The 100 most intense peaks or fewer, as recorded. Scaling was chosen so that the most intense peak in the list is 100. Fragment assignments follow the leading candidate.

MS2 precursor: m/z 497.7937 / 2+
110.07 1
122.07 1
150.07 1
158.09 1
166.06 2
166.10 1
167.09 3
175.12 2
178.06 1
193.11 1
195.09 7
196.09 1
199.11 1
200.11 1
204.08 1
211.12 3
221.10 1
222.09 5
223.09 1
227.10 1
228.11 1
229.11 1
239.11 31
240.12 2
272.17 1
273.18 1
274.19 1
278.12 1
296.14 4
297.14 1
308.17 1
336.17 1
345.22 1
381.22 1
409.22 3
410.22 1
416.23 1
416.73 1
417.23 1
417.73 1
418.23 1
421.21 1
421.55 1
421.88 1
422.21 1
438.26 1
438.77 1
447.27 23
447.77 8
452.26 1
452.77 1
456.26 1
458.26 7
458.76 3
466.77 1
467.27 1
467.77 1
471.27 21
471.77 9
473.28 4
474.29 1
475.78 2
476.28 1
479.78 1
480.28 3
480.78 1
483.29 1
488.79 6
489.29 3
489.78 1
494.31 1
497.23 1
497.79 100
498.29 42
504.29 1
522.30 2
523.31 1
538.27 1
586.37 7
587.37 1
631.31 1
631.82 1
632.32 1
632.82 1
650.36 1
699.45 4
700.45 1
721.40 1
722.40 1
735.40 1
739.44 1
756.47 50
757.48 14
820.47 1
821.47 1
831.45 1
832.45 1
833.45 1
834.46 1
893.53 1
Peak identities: 175.12 y1; 274.19 y2; 345.22 y3; 473.28 y4; 586.37 y5; 699.45 y6; 756.47 y7; 893.53 y8; 447.27 y8(2+); 239.11 b2; 296.14 b3; 409.22 b4; 522.30 b5; 650.36 b6; 721.40 b7; 820.47 b8; 158.09 y1-17; 456.26 y4-17; 739.44 y7-17; 221.10 b2-18; 278.12 b3-18; 504.29 b5-18; 211.12 a2; 381.22 a4; 494.31 a5; 488.79 precursor-18(2+); 497.79 precursor(2+); 167.09 int HG-28; 195.09 int HG; 308.17 int HGL; 110.07 imm H; 196.09 int HG iso1; 240.12 b2 iso1; 297.14 b3 iso1; 410.22 b4 iso1; 447.77 y8(2+) iso1; 474.29 y4 iso1; 489.29 precursor-18(2+) iso1; 498.29 precursor(2+) iso1; 523.31 b5 iso1; 587.37 y5 iso1; 700.45 y6 iso1; 722.40 b7 iso1; 757.48 y7 iso1; 821.47 b8 iso1
Putative IDs: {"THGLLQAVR": 0.99}
Mods: none | Formula: C43H75N15O12 | Intensity explained: 82% | Backbone bonds with an ion: 8 of 8 | Stretches of unproven order: none

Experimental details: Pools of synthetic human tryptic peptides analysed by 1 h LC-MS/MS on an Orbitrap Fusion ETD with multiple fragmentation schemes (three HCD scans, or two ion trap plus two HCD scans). Experimental condition: run type: standard. The method of fragmentation was HCD. Source: synthetic peptides.